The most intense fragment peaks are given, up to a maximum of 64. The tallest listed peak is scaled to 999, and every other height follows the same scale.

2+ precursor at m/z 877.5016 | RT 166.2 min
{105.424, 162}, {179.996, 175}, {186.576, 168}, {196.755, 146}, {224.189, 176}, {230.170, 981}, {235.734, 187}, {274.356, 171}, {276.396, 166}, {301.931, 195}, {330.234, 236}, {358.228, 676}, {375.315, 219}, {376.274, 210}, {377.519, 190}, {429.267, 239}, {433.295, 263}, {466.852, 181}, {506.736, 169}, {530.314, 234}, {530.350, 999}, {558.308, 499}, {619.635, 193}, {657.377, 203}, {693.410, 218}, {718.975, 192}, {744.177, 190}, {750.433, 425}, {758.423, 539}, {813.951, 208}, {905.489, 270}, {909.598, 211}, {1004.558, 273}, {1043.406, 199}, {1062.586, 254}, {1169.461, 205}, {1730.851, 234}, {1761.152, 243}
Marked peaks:
y1 +K(+229.16): 376.274
y2 +G: 433.295
y3 +P: 530.350
y4 +Y: 693.410
y5 +G: 750.433
b1 +(+229.16)-Q: 358.228
b2 +A: 429.267
b3 +E: 558.308
b4 +V: 657.377
b5 +T: 758.423
b6 +F: 905.489
b7 +V: 1004.558
a1: 330.234
a3: 530.314
whole tag: 230.170
Top hit: (+229.16)-QAEVTFVGYPGK(+229.16)
Certainty: 99%
Other candidates: none
Chemical formula: C76[13C]8H130N16[15N]2O22
Precursor mass error: +4.0 ppm
Intensity explained: 59%
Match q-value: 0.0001
Observed mass: 1752.989 Da
Order not shown by the fragments: none

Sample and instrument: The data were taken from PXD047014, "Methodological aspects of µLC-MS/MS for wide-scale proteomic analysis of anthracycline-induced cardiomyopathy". organism=Oryctolagus cuniculus. Sample details: strain: New Zealand White; material: left ventricular myocardium; tmt channels: daunorubicin-treated and saline control, 3 animals each. The protein sample was treated with trypsin for digestion. The mass spectrometer used was Q Exactive, with HCD as the fragmentation method.